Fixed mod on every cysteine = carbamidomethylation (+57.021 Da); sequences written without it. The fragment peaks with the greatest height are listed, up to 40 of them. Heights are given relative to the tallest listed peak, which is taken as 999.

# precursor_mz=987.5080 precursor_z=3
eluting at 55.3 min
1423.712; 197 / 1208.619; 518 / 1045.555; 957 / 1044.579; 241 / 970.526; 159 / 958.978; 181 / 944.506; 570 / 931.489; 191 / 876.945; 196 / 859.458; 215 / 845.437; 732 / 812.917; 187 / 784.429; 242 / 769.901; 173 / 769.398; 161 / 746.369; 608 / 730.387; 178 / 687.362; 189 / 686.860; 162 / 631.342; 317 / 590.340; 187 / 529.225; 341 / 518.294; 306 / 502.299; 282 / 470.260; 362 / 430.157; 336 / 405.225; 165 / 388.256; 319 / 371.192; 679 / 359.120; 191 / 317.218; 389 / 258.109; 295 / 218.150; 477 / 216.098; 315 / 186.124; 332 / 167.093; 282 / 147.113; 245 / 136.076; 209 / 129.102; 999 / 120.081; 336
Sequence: [Carbamyl]-SGKPIHHFVGVSTFSQYTVVDENAVAK, 98%
Molecular formula: C133H202N36O41; Theoretical neutral mass: 2959.4828 Da; Bond coverage: 13 of 26; Residues the ladder does not order: S1-F14
Peak assignments: F immonium = 120.081 | y1-H2O = 129.102 | Y immonium = 136.076 | y1 = 147.113 | int(GK) = 186.124 | int(SQ) = 216.098 | y2 = 218.150 | y3 = 317.218 | int(DEN) = 359.120 | y4 = 388.256 | int(DENA) = 430.157 | y5 = 502.299 | y6 = 631.342 | b13-H2O++ = 686.860 | b13-H2O++ iso1 = 687.362 | y7 = 746.369 | b14++ = 769.398 | b14++ iso1 = 769.901 | b15++ = 812.917 | y8 = 845.437 | b16++ = 876.945 | y9 = 944.506 | y10 = 1045.555 | y11 = 1208.619 | y13 = 1423.712

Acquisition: Sample species: Homo sapiens. Conditions of this sample: clinical group: histologically normal; time: adult; material: liver; extract: SDS-PAGE gel protein fractionation; method: gel fractionation, LTQ Orbitrap Elite; fraction: 13. Peptides were fragmented with HCD.